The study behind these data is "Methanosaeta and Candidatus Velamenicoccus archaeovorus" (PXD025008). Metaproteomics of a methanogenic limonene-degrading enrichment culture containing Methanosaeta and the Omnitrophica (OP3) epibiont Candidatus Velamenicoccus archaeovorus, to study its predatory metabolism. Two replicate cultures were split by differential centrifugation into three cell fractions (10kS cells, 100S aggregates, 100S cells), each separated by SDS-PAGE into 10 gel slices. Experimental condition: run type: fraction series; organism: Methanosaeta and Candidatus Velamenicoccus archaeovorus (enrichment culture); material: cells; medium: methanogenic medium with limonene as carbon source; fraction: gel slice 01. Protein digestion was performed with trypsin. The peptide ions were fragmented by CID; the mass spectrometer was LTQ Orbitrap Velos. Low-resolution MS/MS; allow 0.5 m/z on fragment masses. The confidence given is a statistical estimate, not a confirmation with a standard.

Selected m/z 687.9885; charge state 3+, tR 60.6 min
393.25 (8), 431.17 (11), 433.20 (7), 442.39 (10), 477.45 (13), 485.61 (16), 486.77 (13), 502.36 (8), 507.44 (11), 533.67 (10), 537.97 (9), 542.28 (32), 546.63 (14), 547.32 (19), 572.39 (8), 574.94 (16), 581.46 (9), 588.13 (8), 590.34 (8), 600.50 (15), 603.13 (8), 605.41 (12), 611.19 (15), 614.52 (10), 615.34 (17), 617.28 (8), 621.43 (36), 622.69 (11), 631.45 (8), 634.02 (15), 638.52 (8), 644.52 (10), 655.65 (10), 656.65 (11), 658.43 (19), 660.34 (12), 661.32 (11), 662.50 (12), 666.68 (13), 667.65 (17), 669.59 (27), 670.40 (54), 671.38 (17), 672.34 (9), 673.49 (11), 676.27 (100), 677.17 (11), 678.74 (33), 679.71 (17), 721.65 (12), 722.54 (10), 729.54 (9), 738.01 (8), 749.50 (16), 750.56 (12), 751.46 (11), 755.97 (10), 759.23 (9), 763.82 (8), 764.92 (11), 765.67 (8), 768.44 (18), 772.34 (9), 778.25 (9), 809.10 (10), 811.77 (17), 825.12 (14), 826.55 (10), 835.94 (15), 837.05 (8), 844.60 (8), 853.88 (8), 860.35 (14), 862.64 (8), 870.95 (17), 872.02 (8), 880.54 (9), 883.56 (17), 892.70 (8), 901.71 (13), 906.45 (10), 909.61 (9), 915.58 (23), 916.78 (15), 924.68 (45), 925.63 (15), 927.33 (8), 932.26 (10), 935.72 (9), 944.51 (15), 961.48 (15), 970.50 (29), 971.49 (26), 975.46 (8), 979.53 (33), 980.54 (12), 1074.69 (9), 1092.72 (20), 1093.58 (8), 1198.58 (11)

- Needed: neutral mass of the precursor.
  M = (m/z − 1.00728) × 3 = 2060.944 Da.

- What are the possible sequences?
  1. LTFGTTSDGVLSDFNNAM(+15.99)R (0.99)

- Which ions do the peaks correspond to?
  {"y3": 393.25, "b5-H2O": 502.36, "y9^2+": 542.28, "b12^2+": 590.34, "b6 or y5": 621.43, "y13^2+ or b14^2+": 721.65, "y6": 768.44, "b17^2+": 870.95, "b9": 880.54, "y7": 883.56, "y17^2+": 924.68, "b18^2+": 944.51, "y8": 970.50, "b10": 979.53, "b10 isotope": 980.54, "b11": 1092.72, "b11 isotope": 1093.58}

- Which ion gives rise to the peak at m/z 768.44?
  The peak at m/z 768.44 is y6: the last 6 residues (FNNAMR), charge 1+.

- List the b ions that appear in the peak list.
  b9, b10, b11, b12, b17 and b18.

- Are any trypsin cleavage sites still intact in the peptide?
  Count: 0.

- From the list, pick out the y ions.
  y3, y6, y7, y8, y9 and y17.